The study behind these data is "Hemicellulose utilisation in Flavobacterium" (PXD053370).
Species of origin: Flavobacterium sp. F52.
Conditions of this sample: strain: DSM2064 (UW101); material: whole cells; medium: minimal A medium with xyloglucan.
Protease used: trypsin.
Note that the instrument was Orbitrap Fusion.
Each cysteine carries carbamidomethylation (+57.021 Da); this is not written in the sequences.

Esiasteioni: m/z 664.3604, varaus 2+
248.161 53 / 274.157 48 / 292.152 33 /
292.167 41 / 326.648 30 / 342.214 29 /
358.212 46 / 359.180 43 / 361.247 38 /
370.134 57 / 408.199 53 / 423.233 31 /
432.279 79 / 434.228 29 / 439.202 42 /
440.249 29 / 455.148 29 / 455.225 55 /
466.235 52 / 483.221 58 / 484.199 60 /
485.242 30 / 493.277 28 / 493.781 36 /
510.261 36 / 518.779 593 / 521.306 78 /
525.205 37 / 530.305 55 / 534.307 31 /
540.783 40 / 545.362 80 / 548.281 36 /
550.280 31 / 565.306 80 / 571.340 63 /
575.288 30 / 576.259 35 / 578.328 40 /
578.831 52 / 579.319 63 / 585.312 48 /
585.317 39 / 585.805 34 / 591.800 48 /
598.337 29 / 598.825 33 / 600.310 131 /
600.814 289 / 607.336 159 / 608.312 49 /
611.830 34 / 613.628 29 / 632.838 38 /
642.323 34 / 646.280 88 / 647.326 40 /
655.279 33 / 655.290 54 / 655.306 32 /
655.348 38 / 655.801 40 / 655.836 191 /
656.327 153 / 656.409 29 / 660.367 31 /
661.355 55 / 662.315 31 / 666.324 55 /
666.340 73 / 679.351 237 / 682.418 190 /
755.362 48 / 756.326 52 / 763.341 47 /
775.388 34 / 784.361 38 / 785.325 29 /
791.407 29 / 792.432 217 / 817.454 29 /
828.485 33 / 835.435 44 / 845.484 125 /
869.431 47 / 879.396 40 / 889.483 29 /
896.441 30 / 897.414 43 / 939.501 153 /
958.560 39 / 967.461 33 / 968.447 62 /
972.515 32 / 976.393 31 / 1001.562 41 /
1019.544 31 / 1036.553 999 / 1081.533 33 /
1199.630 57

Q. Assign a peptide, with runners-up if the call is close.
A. KYPFLNVYQR (confident)

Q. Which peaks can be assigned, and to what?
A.
  274.157 b2-H2O
  292.167 b2
  358.212 internal-PFL
  423.233 b7-NH3++
  466.235 y3
  510.261 y8-NH3++
  518.779 y8++
  548.281 y4-NH3
  565.306 y4
  591.800 y9-NH3++
  600.310 y9++
  655.348 p-H2O++
  662.315 y5-NH3
  679.351 y5
  792.432 y6
  939.501 y7
  1036.553 y8

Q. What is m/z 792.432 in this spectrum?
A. The signal at m/z 792.432 corresponds to y6, namely the last 6 residues (LNVYQR), charge 1+.